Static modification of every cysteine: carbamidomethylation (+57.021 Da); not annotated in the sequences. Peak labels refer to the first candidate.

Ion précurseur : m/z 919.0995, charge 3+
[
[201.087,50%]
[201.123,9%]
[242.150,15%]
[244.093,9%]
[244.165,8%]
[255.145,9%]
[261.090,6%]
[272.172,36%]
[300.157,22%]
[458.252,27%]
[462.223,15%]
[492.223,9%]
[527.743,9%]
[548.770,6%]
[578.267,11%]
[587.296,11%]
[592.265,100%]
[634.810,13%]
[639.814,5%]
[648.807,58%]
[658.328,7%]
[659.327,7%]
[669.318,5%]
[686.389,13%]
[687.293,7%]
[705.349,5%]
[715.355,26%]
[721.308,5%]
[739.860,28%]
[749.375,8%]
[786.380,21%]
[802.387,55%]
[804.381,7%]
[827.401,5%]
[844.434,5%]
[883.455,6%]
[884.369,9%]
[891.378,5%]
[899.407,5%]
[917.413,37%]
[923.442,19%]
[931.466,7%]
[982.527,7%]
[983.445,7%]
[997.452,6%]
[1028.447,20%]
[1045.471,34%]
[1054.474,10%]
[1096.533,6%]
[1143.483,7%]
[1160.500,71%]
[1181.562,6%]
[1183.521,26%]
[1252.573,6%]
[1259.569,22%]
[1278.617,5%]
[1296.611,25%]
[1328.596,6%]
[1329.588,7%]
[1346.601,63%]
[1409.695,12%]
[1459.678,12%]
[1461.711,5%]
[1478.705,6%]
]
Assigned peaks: [(201.087, "b2"), (201.123, "IS internal"), (244.093, "DQ internal"), (255.145, "y2-NH3"), (261.090, "ME internal"), (272.172, "y2"), (300.157, "b3"), (458.252, "y3"), (462.223, "b8^2"), (527.743, "b9^2"), (587.296, "y4"), (592.265, "b10^2"), (648.807, "b11^2"), (658.328, "y5"), (705.349, "b12^2"), (715.355, "y6"), (739.860, "b13-H2O^2"), (786.380, "b7"), (802.387, "y7"), (899.407, "y8-H2O"), (917.413, "y8"), (923.442, "b8"), (1028.447, "y9-NH3"), (1045.471, "y9"), (1054.474, "b9"), (1143.483, "y10-NH3"), (1160.500, "y10"), (1183.521, "b10"), (1259.569, "y11"), (1296.611, "b11"), (1328.596, "y12-H2O"), (1346.601, "y12"), (1409.695, "b12"), (1459.678, "y13"), (1478.705, "b13-H2O")]
Call: AEVYSHVHMELISVDQDSGAEWPR (99%)
Elemental formula: C120H179N33O40S | Monoisotopic mass: 2754.2708 Da | Mass error: +2.1 ppm | Share of listed intensity explained: 80% | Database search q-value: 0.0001 | Order taken from the database: A1-E2, Y4-V7, P23-R24

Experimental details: This sample is of Bombyx mori origin. Conditions of this sample: material: whole animal; time: egg, freshly laid (white); stage: egg. The peptides come from proteins digested with trypsin. Setup: Orbitrap Exploris 480, HCD.